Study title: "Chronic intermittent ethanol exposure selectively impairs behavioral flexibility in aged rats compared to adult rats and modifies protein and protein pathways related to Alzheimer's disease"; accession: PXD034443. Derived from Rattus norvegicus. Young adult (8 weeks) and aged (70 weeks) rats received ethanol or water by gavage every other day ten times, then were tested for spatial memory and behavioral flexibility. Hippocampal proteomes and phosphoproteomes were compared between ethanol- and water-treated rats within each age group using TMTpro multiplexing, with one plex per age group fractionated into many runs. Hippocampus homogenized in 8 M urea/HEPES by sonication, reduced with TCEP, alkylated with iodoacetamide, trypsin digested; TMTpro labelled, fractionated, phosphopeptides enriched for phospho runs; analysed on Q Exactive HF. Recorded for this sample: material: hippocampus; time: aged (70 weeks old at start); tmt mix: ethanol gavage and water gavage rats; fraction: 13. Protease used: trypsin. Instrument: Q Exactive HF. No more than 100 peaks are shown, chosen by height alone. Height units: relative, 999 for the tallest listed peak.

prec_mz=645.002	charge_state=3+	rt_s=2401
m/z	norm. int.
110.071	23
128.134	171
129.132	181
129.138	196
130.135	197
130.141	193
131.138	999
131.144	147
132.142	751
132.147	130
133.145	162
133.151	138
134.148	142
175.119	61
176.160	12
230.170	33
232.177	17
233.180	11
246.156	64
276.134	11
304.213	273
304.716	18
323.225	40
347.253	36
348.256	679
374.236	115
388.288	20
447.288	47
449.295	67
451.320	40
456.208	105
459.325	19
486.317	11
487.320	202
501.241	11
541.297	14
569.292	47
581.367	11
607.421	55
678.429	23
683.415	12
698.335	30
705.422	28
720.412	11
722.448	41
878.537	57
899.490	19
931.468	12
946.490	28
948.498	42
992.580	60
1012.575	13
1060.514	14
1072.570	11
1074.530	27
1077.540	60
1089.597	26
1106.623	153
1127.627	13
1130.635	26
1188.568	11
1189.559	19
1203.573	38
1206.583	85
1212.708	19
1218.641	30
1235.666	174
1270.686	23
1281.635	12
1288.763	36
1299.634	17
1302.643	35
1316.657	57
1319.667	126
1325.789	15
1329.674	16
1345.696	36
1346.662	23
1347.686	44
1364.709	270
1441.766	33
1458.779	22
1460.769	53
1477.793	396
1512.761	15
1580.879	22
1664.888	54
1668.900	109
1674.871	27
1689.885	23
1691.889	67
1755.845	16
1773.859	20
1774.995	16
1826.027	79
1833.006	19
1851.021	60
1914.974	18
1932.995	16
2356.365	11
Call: [TMTpro]-C[Trioxidation]LEENNGVDK[TMTpro]R
How sure: 60%
Other possibilities: [TMTpro]-C[Trioxidation]IEENNGVDK[TMTpro]R [25%]
I/L variants: identical fragment masses.
Fragment matches, assuming the first: 131.138 [tag reporter], 132.142 [tag reporter], 1477.793 [y10], 304.213 [y2(2+)], 1364.709 [y9], 130.135 [tag reporter], 129.138 [tag reporter], 130.141 [tag reporter], 129.132 [tag reporter], 1235.666 [y8], 128.134 [tag reporter], 133.145 [tag reporter], 1106.623 [y7], 131.144 [tag reporter], 134.148 [tag reporter], 133.151 [tag reporter], 132.147 [tag reporter], 456.208 [b1], 175.119 [y1], 992.580 [y6], 878.537 [y5], 607.421 [y2], 1460.769 [y10-NH3], 569.292 [b2], 1347.686 [y9-NH3], 722.448 [y3], 698.335 [b3], 1218.641 [y8-NH3], 705.422 [y3-NH3], 1089.597 [y7-NH3], 304.716 [y2(2+) 13C], 1932.995 [p], 541.297 [a2]